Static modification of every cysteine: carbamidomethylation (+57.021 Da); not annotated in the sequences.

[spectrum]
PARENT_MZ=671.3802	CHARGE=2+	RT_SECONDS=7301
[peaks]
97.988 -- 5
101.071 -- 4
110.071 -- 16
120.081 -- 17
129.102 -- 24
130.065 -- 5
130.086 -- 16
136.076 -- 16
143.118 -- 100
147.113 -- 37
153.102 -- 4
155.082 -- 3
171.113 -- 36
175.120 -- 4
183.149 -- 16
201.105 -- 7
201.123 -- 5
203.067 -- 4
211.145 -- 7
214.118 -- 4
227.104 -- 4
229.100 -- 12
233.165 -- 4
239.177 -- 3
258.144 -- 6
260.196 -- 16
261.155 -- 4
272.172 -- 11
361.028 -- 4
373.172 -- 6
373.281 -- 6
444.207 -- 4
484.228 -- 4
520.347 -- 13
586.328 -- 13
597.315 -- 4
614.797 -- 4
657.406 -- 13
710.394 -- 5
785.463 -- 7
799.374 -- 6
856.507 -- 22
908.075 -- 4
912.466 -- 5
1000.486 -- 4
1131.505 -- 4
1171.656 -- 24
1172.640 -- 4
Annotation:
147.113: y1 +K
260.196: y2 +L
373.281: y3 +L
520.347: y4 +F
657.406: y5 +H
785.463: y6 +Q
856.507: y7 +A
1171.656: y10 +SDL
586.328: y10 2+
171.113: b2 +GI
258.144: b3 +S
373.172: b4 +D
129.102: y1-H2O
130.086: y1-NH3
153.102: b2-H2O
143.118: a2
201.123: int. IS
203.067: int. SD
484.228: int. AQHF
101.071: immonium Q
110.071: immonium H
120.081: immonium F
What it could be:
1. GISDLAQHFLLK - 0.99
Modifications: none
Backbone bonds with an ion: 10 of 11
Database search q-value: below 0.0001
Protein's organism: Caenorhabditis elegans
Order taken from the database: G1-I2

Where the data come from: Sample origin: Caenorhabditis elegans. The study asks how C. elegans encodes a learned salt concentration, and seeks neuronal targets of the kinase PKC-1. Neuron-specific proteins were biotinylated by pan-neuronal TurboID and enriched with streptavidin. Total and phosphopeptide profiles were then compared between pkc-1 loss-of-function mutants and worms expressing gain-of-function pkc-1 pan-neuronally, in triplicate. The sample: material: whole animals, neuronal proteins labelled by TurboID; genotype: pan-neuronal pkc-1(A160E) gain of function; pan-neuronal TurboID; time: young adult; extract: streptavidin-enriched proteins, total peptides. Peptides were produced with trypsin as the protease. Instrument: Q Exactive HF (fragmentation by HCD).